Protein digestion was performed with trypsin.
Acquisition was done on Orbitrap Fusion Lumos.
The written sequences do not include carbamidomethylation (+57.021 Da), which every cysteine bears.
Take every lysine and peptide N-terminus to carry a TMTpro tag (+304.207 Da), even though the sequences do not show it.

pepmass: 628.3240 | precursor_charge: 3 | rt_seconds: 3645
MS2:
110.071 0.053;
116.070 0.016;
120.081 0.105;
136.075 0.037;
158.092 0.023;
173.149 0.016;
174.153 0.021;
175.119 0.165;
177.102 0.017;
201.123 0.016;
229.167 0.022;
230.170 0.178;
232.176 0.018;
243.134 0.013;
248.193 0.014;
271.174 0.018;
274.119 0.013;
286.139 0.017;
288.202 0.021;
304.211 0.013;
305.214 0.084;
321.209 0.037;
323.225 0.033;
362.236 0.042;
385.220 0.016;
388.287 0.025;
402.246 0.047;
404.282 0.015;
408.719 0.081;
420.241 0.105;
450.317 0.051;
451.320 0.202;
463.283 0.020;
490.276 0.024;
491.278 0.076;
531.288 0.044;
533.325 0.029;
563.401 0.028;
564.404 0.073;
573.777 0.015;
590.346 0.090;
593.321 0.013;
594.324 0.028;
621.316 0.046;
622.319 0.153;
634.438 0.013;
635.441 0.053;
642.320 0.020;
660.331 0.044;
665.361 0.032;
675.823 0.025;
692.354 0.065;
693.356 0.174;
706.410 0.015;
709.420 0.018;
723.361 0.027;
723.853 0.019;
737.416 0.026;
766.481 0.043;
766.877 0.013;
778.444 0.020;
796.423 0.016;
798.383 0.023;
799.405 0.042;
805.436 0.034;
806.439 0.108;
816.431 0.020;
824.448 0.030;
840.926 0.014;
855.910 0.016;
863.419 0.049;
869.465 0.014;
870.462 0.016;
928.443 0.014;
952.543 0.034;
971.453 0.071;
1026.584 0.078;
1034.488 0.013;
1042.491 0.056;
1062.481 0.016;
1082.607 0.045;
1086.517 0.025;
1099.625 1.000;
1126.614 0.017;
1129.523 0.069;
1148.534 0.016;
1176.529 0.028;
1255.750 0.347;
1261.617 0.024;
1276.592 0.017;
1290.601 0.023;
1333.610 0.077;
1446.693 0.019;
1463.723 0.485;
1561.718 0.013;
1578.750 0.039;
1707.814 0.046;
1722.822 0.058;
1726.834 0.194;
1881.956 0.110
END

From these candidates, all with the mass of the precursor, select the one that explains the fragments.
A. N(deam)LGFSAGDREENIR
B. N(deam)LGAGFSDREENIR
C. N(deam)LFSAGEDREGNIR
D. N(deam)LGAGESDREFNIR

A; N(deam)LGFSAGDREENIR. Series b and y, matched ions: 16 for A, 13 for B, 8 for C and 9 for D.

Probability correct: 99%
Explained peaks: 1463.72 y13, 175.12 y1, 622.32 p-H2O+++, 806.44 b5-H2O, 420.24 b1, 120.08 immonium F, 590.35 b3, 305.21 cleaved tag, 408.72 y6++, 1333.61 y12-NH3, 971.45 y8-NH3, 1129.52 y10-NH3, 1042.49 y9-NH3, 402.25 y3, 531.29 y4, 660.33 y5, 799.41 y6-NH3, 824.45 b5, 533.33 b2, 723.36 y13-H2O++, 737.42 b4, 675.82 y12++, 158.09 y1-NH3, 798.38 b12++, 288.20 y2, 816.43 y6, 642.32 y5-H2O, 1446.69 y13-NH3, 723.85 y13-NH3++, 709.42 a4, 271.17 y2-NH3, 1276.59 y11-NH3, 385.22 y3-NH3, 573.78 y10++